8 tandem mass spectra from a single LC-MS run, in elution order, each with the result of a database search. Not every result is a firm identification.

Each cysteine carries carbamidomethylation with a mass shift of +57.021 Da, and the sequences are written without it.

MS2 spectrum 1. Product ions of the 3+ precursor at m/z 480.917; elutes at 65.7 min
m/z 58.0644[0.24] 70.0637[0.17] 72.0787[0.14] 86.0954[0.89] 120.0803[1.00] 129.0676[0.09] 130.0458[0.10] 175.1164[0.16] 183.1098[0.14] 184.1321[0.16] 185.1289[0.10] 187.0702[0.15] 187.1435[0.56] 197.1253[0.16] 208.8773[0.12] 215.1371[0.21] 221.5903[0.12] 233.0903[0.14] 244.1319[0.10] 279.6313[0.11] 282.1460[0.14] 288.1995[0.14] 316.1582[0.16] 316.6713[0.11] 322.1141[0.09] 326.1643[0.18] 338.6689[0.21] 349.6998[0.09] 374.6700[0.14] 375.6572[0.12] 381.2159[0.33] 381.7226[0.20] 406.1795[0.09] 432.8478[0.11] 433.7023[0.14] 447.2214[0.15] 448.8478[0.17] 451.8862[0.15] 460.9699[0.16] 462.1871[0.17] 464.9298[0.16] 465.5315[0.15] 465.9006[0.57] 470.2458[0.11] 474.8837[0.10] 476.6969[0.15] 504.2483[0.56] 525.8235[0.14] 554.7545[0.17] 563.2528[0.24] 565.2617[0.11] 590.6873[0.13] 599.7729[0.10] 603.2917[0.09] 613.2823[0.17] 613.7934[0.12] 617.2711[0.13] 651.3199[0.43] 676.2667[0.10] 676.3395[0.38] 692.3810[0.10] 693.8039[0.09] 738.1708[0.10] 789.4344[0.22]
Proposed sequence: GSRFDLIFGSNAR at M+1
ID confidence: 50%
Neutral mass: 1439.729 Da (M+1 peak)
Matched peaks:
m/z 58.0644[0.24][unassigned] 70.0637[0.17][unassigned] 72.0787[0.14][unassigned] 86.0954[0.89][immonium L/I] 120.0803[1.00][immonium F] 129.0676[0.09][unassigned] 130.0458[0.10][unassigned] 175.1164[0.16][y1] 183.1098[0.14][unassigned] 184.1321[0.16][unassigned] 185.1289[0.10][unassigned] 187.0702[0.15][unassigned] 187.1435[0.56][unassigned] 197.1253[0.16][unassigned] 208.8773[0.12][unassigned] 215.1371[0.21][unassigned] 221.5903[0.12][unassigned] 233.0903[0.14][unassigned] 244.1319[0.10][unassigned] 279.6313[0.11][unassigned] 282.1460[0.14][unassigned] 288.1995[0.14][unassigned] 316.1582[0.16][unassigned] 316.6713[0.11][unassigned] 322.1141[0.09][unassigned] 326.1643[0.18][y6++] 338.6689[0.21][b6++] 349.6998[0.09][unassigned] 374.6700[0.14][unassigned] 375.6572[0.12][unassigned] 381.2159[0.33][unassigned] 381.7226[0.20][unassigned] 406.1795[0.09][unassigned] 432.8478[0.11][unassigned] 433.7023[0.14][unassigned] 447.2214[0.15][y4] 448.8478[0.17][unassigned] 451.8862[0.15][unassigned] 460.9699[0.16][unassigned] 462.1871[0.17][unassigned] 464.9298[0.16][unassigned] 465.5315[0.15][unassigned] 465.9006[0.57][unassigned] 470.2458[0.11][unassigned] 474.8837[0.10][unassigned] 476.6969[0.15][unassigned] 504.2483[0.56][y5] 525.8235[0.14][unassigned] 554.7545[0.17][unassigned] 563.2528[0.24][b5] 565.2617[0.11][unassigned] 590.6873[0.13][unassigned] 599.7729[0.10][unassigned] 603.2917[0.09][unassigned] 613.2823[0.17][unassigned] 613.7934[0.12][unassigned] 617.2711[0.13][unassigned] 651.3199[0.43][y6] 676.2667[0.10][unassigned] 676.3395[0.38][b6] 692.3810[0.10][unassigned] 693.8039[0.09][unassigned] 738.1708[0.10][unassigned] 789.4344[0.22][b7]

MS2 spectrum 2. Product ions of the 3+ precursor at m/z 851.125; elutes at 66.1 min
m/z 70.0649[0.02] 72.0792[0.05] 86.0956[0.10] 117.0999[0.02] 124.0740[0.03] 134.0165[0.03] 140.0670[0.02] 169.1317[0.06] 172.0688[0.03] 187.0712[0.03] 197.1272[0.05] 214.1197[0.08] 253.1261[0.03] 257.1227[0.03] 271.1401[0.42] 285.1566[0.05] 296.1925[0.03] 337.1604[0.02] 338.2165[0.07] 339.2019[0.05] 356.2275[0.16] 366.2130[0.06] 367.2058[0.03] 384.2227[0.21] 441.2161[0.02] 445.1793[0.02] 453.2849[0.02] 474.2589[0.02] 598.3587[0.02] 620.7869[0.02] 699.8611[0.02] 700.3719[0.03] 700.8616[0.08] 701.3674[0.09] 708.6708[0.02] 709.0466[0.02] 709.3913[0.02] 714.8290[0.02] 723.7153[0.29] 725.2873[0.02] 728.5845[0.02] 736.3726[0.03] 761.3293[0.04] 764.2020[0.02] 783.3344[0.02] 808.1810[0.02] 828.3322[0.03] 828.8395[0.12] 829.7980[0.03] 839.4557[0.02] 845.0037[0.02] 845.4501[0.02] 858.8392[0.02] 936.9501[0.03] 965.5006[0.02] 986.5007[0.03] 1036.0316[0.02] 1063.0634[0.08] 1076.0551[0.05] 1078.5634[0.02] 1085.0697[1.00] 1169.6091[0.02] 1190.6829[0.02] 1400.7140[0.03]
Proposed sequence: VNGIPVVDGTKESSLNK[Carbamyl]GDNPIVR
ID confidence: 15%
Other possibilities: VNGIPVVDGTK[Carbamyl]ESSLNKGDNPIVR (15%)
Neutral mass: 2550.353 Da
Matched peaks (best match):
m/z 70.0649[0.02][immonium P] 72.0792[0.05][immonium V] 86.0956[0.10][immonium L/I] 117.0999[0.02][unassigned] 124.0740[0.03][unassigned] 134.0165[0.03][unassigned] 140.0670[0.02][unassigned] 169.1317[0.06][unassigned] 172.0688[0.03][unassigned] 187.0712[0.03][unassigned] 197.1272[0.05][unassigned] 214.1197[0.08][b2] 253.1261[0.03][b3-H2O] 257.1227[0.03][unassigned] 271.1401[0.42][b3] 285.1566[0.05][unassigned] 296.1925[0.03][int. PVV] 337.1604[0.02][unassigned] 338.2165[0.07][unassigned] 339.2019[0.05][unassigned] 356.2275[0.16][a4] 366.2130[0.06][b4-H2O] 367.2058[0.03][unassigned] 384.2227[0.21][b4] 441.2161[0.02][unassigned] 445.1793[0.02][unassigned] 453.2849[0.02][unassigned] 474.2589[0.02][unassigned] 598.3587[0.02][y5] 620.7869[0.02][unassigned] 699.8611[0.02][unassigned] 700.3719[0.03][unassigned] 700.8616[0.08][unassigned] 701.3674[0.09][unassigned] 708.6708[0.02][unassigned] 709.0466[0.02][unassigned] 709.3913[0.02][unassigned] 714.8290[0.02][unassigned] 723.7153[0.29][unassigned] 725.2873[0.02][unassigned] 728.5845[0.02][unassigned] 736.3726[0.03][y13++] 761.3293[0.04][unassigned] 764.2020[0.02][unassigned] 783.3344[0.02][unassigned] 808.1810[0.02][unassigned] 828.3322[0.03][unassigned] 828.8395[0.12][unassigned] 829.7980[0.03][unassigned] 839.4557[0.02][unassigned] 845.0037[0.02][unassigned] 845.4501[0.02][parent-NH3+++] 858.8392[0.02][unassigned] 936.9501[0.03][y17++] 965.5006[0.02][unassigned] 986.5007[0.03][y18++] 1036.0316[0.02][y19++] 1063.0634[0.08][unassigned] 1076.0551[0.05][y20-NH3++] 1078.5634[0.02][unassigned] 1085.0697[1.00][unassigned] 1169.6091[0.02][y22++] 1190.6829[0.02][unassigned] 1400.7140[0.03][unassigned]

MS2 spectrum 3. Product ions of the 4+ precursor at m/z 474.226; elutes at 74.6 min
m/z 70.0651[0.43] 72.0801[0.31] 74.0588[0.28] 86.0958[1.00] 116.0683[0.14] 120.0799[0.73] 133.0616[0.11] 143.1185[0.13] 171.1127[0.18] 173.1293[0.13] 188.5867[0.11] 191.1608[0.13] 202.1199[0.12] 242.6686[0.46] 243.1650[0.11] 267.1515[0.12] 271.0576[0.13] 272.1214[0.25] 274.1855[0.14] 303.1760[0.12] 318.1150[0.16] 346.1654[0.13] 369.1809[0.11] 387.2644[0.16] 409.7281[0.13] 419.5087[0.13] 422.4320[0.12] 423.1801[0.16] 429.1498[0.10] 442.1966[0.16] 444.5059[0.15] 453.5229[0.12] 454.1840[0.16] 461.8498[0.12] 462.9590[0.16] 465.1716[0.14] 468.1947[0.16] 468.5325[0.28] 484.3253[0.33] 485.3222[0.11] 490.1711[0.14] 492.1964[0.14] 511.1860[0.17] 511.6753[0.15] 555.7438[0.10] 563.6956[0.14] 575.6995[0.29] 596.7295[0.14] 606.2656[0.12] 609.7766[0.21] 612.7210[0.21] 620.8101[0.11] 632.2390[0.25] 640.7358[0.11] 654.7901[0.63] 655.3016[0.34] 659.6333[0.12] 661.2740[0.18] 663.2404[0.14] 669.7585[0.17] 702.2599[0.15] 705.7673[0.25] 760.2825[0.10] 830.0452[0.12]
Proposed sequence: no reliable match
Neutral mass: 1892.875 Da

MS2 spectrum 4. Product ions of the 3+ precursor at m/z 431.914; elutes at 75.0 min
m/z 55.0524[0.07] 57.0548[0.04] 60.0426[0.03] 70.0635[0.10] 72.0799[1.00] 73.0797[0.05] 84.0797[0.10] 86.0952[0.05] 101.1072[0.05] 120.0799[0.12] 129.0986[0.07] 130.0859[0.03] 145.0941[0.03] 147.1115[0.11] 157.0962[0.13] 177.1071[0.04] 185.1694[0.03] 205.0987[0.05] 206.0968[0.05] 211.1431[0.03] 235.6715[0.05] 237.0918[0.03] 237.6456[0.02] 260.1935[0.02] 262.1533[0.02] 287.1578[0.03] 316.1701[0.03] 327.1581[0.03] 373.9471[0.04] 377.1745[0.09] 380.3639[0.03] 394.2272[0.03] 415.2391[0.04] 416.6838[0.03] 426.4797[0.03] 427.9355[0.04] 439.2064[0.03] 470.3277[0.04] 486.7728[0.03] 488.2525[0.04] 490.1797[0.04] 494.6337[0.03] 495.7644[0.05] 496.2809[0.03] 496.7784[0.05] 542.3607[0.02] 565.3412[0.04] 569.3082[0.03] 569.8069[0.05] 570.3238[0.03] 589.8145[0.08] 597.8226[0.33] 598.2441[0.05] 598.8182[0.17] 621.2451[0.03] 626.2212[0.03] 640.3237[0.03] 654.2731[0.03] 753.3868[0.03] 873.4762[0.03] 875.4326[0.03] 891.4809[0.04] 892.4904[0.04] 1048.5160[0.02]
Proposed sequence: VGFVGGVDAPLIK, carrying a sodium ion in place of a proton (+21.982 Da) at an undetermined site
ID confidence: 90%
Neutral mass: 1292.720 Da
Matched peaks:
m/z 55.0524[0.07][unassigned] 57.0548[0.04][unassigned] 60.0426[0.03][unassigned] 70.0635[0.10][immonium P] 72.0799[1.00][immonium V] 73.0797[0.05][unassigned] 84.0797[0.10][immonium K-NH3] 86.0952[0.05][immonium L/I] 101.1072[0.05][immonium K] 120.0799[0.12][immonium F] 129.0986[0.07][a2] 130.0859[0.03][y1-NH3] 145.0941[0.03][unassigned] 147.1115[0.11][y1] 157.0962[0.13][b2] 177.1071[0.04][unassigned] 185.1694[0.03][unassigned] 205.0987[0.05][unassigned] 206.0968[0.05][unassigned] 211.1431[0.03][int. PL] 235.6715[0.05][y4++] 237.0918[0.03][unassigned] 237.6456[0.02][unassigned] 260.1935[0.02][y2] 262.1533[0.02][unassigned] 287.1578[0.03][unassigned] 316.1701[0.03][unassigned] 327.1581[0.03][unassigned] 373.9471[0.04][unassigned] 377.1745[0.09][unassigned] 380.3639[0.03][unassigned] 394.2272[0.03][unassigned] 415.2391[0.04][unassigned] 416.6838[0.03][unassigned] 426.4797[0.03][unassigned] 427.9355[0.04][unassigned] 439.2064[0.03][unassigned] 470.3277[0.04][y4] 486.7728[0.03][y10-H2O++] 488.2525[0.04][unassigned] 490.1797[0.04][unassigned] 494.6337[0.03][unassigned] 495.7644[0.05][unassigned] 496.2809[0.03][unassigned] 496.7784[0.05][unassigned] 542.3607[0.02][unassigned] 565.3412[0.04][unassigned] 569.3082[0.03][y11++] 569.8069[0.05][unassigned] 570.3238[0.03][unassigned] 589.8145[0.08][unassigned] 597.8226[0.33][y12++] 598.2441[0.05][unassigned] 598.8182[0.17][unassigned] 621.2451[0.03][unassigned] 626.2212[0.03][unassigned] 640.3237[0.03][unassigned] 654.2731[0.03][unassigned] 753.3868[0.03][unassigned] 873.4762[0.03][y9-H2O] 875.4326[0.03][unassigned] 891.4809[0.04][y9] 892.4904[0.04][y9 M+1] 1048.5160[0.02][unassigned]

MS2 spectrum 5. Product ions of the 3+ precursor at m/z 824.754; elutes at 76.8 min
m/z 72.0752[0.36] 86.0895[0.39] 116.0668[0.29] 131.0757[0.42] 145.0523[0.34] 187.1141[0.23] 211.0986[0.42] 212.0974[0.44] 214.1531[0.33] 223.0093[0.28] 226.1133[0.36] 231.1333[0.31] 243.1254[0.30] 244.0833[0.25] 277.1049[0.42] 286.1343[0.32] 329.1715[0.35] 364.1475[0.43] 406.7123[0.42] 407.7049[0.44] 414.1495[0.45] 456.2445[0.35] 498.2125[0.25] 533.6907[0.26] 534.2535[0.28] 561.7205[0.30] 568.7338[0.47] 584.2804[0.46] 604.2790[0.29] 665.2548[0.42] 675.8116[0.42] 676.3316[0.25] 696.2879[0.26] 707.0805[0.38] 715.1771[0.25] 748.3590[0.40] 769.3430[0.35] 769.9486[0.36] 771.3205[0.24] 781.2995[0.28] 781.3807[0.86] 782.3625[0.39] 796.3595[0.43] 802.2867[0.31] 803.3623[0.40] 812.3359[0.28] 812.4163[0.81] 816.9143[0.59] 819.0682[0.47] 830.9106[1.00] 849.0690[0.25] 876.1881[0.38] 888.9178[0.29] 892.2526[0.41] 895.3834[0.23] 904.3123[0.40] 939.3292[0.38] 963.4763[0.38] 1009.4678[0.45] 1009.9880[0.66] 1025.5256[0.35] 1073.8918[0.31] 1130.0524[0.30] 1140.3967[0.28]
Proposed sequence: VNQLLQGETDVIVNVPPQEVSR + a calcium ion in place of two protons (+37.947 Da) (site open)
ID confidence: 40%
Neutral mass: 2471.240 Da
Matched peaks:
m/z 72.0752[0.36][unassigned] 86.0895[0.39][unassigned] 116.0668[0.29][unassigned] 131.0757[0.42][unassigned] 145.0523[0.34][unassigned] 187.1141[0.23][unassigned] 211.0986[0.42][unassigned] 212.0974[0.44][unassigned] 214.1531[0.33][unassigned] 223.0093[0.28][unassigned] 226.1133[0.36][unassigned] 231.1333[0.31][unassigned] 243.1254[0.30][unassigned] 244.0833[0.25][unassigned] 277.1049[0.42][unassigned] 286.1343[0.32][unassigned] 329.1715[0.35][unassigned] 364.1475[0.43][unassigned] 406.7123[0.42][y7++] 407.7049[0.44][unassigned] 414.1495[0.45][unassigned] 456.2445[0.35][y8++] 498.2125[0.25][unassigned] 533.6907[0.26][unassigned] 534.2535[0.28][unassigned] 561.7205[0.30][unassigned] 568.7338[0.47][unassigned] 584.2804[0.46][unassigned] 604.2790[0.29][unassigned] 665.2548[0.42][unassigned] 675.8116[0.42][unassigned] 676.3316[0.25][unassigned] 696.2879[0.26][unassigned] 707.0805[0.38][unassigned] 715.1771[0.25][unassigned] 748.3590[0.40][unassigned] 769.3430[0.35][unassigned] 769.9486[0.36][unassigned] 771.3205[0.24][unassigned] 781.2995[0.28][unassigned] 781.3807[0.86][unassigned] 782.3625[0.39][unassigned] 796.3595[0.43][unassigned] 802.2867[0.31][unassigned] 803.3623[0.40][unassigned] 812.3359[0.28][unassigned] 812.4163[0.81][y7] 816.9143[0.59][unassigned] 819.0682[0.47][parent-NH3+++] 830.9106[1.00][unassigned] 849.0690[0.25][unassigned] 876.1881[0.38][unassigned] 888.9178[0.29][y16++] 892.2526[0.41][unassigned] 895.3834[0.23][unassigned] 904.3123[0.40][unassigned] 939.3292[0.38][unassigned] 963.4763[0.38][unassigned] 1009.4678[0.45][unassigned] 1009.9880[0.66][unassigned] 1025.5256[0.35][y9] 1073.8918[0.31][unassigned] 1130.0524[0.30][y20++] 1140.3967[0.28][unassigned]

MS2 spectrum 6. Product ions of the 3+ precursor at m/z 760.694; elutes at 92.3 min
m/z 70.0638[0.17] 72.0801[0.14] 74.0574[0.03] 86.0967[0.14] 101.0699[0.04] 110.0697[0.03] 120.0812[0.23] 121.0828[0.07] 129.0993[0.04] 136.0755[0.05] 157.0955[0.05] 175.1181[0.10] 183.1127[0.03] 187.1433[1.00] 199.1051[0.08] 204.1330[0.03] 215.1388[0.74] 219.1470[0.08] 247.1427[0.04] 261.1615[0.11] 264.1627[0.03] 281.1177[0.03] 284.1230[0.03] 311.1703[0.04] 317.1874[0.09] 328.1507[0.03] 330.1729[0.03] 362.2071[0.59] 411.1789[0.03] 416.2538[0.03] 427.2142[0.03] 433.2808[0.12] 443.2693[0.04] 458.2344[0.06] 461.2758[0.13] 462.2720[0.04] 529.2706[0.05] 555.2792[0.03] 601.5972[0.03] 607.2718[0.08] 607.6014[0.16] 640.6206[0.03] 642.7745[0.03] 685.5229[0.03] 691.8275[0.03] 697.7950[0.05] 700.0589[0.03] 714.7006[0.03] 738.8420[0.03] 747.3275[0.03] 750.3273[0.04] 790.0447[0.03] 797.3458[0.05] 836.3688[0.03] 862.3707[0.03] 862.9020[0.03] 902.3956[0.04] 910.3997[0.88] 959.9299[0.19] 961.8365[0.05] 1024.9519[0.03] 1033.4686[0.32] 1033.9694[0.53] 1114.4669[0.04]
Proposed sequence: TLFVPETVGTVDYFCAPGER + a sodium ion in place of a proton (+21.982 Da) (site open)
ID confidence: 40%
Neutral mass: 2279.060 Da
Matched peaks:
m/z 70.0638[0.17][immonium P] 72.0801[0.14][immonium V] 74.0574[0.03][unassigned] 86.0967[0.14][immonium L/I] 101.0699[0.04][unassigned] 110.0697[0.03][unassigned] 120.0812[0.23][immonium F] 121.0828[0.07][unassigned] 129.0993[0.04][unassigned] 136.0755[0.05][immonium Y] 157.0955[0.05][int. VG] 175.1181[0.10][y1] 183.1127[0.03][unassigned] 187.1433[1.00][a2] 199.1051[0.08][unassigned] 204.1330[0.03][unassigned] 215.1388[0.74][b2] 219.1470[0.08][int. FV-CO] 247.1427[0.04][int. FV] 261.1615[0.11][int. LF] 264.1627[0.03][unassigned] 281.1177[0.03][unassigned] 284.1230[0.03][int. PGE] 311.1703[0.04][unassigned] 317.1874[0.09][unassigned] 328.1507[0.03][unassigned] 330.1729[0.03][unassigned] 362.2071[0.59][b3] 411.1789[0.03][unassigned] 416.2538[0.03][unassigned] 427.2142[0.03][unassigned] 433.2808[0.12][a4] 443.2693[0.04][b4-H2O] 458.2344[0.06][y4] 461.2758[0.13][b4] 462.2720[0.04][unassigned] 529.2706[0.05][y5] 555.2792[0.03][unassigned] 601.5972[0.03][unassigned] 607.2718[0.08][y10++] 607.6014[0.16][unassigned] 640.6206[0.03][unassigned] 642.7745[0.03][unassigned] 685.5229[0.03][unassigned] 691.8275[0.03][unassigned] 697.7950[0.05][unassigned] 700.0589[0.03][unassigned] 714.7006[0.03][unassigned] 738.8420[0.03][unassigned] 747.3275[0.03][unassigned] 750.3273[0.04][unassigned] 790.0447[0.03][unassigned] 797.3458[0.05][unassigned] 836.3688[0.03][y7] 862.3707[0.03][unassigned] 862.9020[0.03][unassigned] 902.3956[0.04][unassigned] 910.3997[0.88][y16++] 959.9299[0.19][y17++] 961.8365[0.05][unassigned] 1024.9519[0.03][y18-NH3++] 1033.4686[0.32][y18++] 1033.9694[0.53][y18++ M+1] 1114.4669[0.04][y9]

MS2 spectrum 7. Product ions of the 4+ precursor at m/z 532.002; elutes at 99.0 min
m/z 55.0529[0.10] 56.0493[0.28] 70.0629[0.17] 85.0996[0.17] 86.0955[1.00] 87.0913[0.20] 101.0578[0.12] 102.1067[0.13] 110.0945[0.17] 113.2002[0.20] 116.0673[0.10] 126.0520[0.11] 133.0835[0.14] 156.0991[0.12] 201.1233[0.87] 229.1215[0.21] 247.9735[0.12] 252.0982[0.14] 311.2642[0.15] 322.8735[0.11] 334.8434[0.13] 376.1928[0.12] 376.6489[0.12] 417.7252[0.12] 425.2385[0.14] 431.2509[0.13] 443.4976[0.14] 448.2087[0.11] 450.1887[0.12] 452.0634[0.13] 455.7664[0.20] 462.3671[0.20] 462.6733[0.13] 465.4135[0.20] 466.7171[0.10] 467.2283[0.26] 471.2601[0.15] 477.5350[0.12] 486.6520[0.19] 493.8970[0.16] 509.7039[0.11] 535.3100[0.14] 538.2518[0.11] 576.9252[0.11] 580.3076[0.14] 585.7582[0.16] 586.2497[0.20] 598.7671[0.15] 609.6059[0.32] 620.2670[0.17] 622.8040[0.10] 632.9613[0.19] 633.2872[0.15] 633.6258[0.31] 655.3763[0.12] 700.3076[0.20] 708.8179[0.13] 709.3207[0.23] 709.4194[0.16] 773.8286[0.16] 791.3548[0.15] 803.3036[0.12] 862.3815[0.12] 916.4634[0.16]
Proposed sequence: none found
Neutral mass: 2123.979 Da

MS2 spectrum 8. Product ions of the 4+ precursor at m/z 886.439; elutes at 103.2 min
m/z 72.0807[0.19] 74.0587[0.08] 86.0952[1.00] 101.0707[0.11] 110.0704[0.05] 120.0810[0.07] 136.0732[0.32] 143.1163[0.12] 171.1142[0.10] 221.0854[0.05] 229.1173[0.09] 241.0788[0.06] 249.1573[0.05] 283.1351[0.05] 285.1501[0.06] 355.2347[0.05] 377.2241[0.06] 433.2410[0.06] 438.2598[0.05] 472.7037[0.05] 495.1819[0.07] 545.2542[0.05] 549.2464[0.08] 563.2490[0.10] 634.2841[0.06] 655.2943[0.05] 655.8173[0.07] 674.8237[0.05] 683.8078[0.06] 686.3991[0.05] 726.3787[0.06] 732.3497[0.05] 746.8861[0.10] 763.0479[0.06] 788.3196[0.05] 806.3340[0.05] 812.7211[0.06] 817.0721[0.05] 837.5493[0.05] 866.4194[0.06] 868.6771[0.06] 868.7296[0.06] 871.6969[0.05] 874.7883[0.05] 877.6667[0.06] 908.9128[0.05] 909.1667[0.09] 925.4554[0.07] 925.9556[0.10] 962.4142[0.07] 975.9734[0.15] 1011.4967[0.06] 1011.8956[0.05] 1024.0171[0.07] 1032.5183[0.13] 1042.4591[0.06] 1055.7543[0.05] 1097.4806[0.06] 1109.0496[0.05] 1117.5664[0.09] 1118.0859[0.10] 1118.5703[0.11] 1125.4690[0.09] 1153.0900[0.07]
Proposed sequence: EEQGSFQVGYLAGLLTTQEFAAGAGETTPDKK[Carbamyl]R
ID confidence: 20%
Other possibilities: EEQGSFQVGYLAGLLTTQEFAAGAGETTPDK[Carbamyl]KR (15%)
Neutral mass: 3541.727 Da
Matched peaks (best match):
m/z 72.0807[0.19][immonium V] 74.0587[0.08][immonium T] 86.0952[1.00][immonium L/I] 101.0707[0.11][immonium Q] 110.0704[0.05][unassigned] 120.0810[0.07][immonium F] 136.0732[0.32][immonium Y] 143.1163[0.12][int. GL-CO] 171.1142[0.10][int. GL] 221.0854[0.05][unassigned] 229.1173[0.09][unassigned] 241.0788[0.06][b2-H2O] 249.1573[0.05][unassigned] 283.1351[0.05][unassigned] 285.1501[0.06][unassigned] 355.2347[0.05][int. LAGL] 377.2241[0.06][unassigned] 433.2410[0.06][int. VGYL] 438.2598[0.05][unassigned] 472.7037[0.05][unassigned] 495.1819[0.07][unassigned] 545.2542[0.05][unassigned] 549.2464[0.08][unassigned] 563.2490[0.10][unassigned] 634.2841[0.06][unassigned] 655.2943[0.05][unassigned] 655.8173[0.07][unassigned] 674.8237[0.05][unassigned] 683.8078[0.06][unassigned] 686.3991[0.05][y5] 726.3787[0.06][y20+++] 732.3497[0.05][unassigned] 746.8861[0.10][unassigned] 763.0479[0.06][unassigned] 788.3196[0.05][b7-H2O] 806.3340[0.05][b7] 812.7211[0.06][unassigned] 817.0721[0.05][unassigned] 837.5493[0.05][unassigned] 866.4194[0.06][y16-NH3++] 868.6771[0.06][unassigned] 868.7296[0.06][unassigned] 871.6969[0.05][unassigned] 874.7883[0.05][unassigned] 877.6667[0.06][unassigned] 908.9128[0.05][unassigned] 909.1667[0.09][unassigned] 925.4554[0.07][y17++] 925.9556[0.10][y17++ M+1] 962.4142[0.07][b9] 975.9734[0.15][y18++] 1011.4967[0.06][unassigned] 1011.8956[0.05][unassigned] 1024.0171[0.07][y19-NH3++] 1032.5183[0.13][y19++] 1042.4591[0.06][unassigned] 1055.7543[0.05][unassigned] 1097.4806[0.06][a10] 1109.0496[0.05][y21-NH3++] 1117.5664[0.09][y21++] 1118.0859[0.10][unassigned] 1118.5703[0.11][unassigned] 1125.4690[0.09][b10] 1153.0900[0.07][y22++]

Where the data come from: Biological source: Haloferax mediterranei ATCC 33500. Experimental condition: strain: R-4 (ATCC 33500); material: membrane fraction (detergent micelles); genotype: wild type; treatment: anaerobic with 50 mM nitrate (denitrifying); time: 6 days anaerobic incubation; medium: 20% salt water with 0.5% yeast extract; extract: Triton X-100 solubilised membrane proteins; method: reversed-phase peptide LC, positive ESI QTOF, Auto MS/MS. The peptides come from proteins digested with trypsin. Spectra were acquired by CID fragmentation.